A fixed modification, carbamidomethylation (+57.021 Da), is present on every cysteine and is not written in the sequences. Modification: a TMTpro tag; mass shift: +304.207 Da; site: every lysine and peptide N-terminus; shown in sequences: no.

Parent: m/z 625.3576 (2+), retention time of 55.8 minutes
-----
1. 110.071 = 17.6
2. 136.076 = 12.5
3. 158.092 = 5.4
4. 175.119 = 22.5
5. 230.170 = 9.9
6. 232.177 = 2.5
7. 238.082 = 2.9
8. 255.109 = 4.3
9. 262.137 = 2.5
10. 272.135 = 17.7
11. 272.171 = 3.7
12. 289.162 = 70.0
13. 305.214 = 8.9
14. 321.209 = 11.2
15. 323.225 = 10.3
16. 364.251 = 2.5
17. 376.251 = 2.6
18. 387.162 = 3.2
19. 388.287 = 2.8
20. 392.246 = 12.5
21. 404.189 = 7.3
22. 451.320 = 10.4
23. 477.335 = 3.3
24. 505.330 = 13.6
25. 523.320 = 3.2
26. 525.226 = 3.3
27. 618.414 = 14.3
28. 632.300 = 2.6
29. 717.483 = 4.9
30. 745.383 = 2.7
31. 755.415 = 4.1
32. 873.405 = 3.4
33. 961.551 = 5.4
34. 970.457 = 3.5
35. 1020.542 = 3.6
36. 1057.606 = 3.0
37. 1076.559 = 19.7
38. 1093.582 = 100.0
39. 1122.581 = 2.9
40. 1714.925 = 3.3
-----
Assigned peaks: 175.12 (y1), 289.16 (y2), 404.19 (y3), 632.30 (y5), 745.38 (y6), 392.25 (b1), 505.33 (b2), 618.41 (b3), 717.48 (b4), 961.55 (b6), 158.09 (y1-NH3), 272.14 (y2-NH3), 387.16 (y3-NH3), 364.25 (a1), 477.34 (a2), 305.21 (whole tag)
First choice: SIIVEDNR [confident]
Mass error: +0.6 ppm; Intensity explained: 45%; Backbone bonds with an ion: 7 of 7; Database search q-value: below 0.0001; Protein: Mitochondrial import inner membrane translocase subunit Tim21 (Timm21, Q8CCM6); Location: 233-240; Stretches of unproven order: none

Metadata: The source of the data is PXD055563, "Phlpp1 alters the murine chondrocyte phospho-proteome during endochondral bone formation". organism=Mus musculus. Proteins were proteolysed with trypsin. The mass spectrometer was Orbitrap Fusion Lumos.